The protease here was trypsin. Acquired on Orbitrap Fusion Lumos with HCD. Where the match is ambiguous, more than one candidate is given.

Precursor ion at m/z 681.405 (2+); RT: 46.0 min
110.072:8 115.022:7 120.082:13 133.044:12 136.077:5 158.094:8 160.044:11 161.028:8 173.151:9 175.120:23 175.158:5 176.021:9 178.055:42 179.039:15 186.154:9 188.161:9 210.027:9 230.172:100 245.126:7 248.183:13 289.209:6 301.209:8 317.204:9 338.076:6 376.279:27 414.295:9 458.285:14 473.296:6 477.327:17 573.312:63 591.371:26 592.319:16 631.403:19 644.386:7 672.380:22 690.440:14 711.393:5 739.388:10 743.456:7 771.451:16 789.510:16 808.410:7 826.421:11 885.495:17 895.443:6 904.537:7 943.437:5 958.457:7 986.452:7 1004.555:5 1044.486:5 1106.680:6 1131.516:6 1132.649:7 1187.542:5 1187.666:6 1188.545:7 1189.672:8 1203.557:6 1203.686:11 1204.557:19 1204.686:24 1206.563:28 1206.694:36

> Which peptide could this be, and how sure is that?
(+229.16)-K(+100.02)DVVNTK(+229.16)
Conf.: 90%
Lower-ranked matches: nothing close

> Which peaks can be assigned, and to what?
intact tag 230.172 | y1 376.279 | b1 458.285 | y2 477.327 | b2 573.312 | y3 591.371 | a3 644.386 | b3 672.380 | y4 690.440 | a4 743.456 | b4 771.451 | y5 789.510 | b5 885.495 | y6 904.537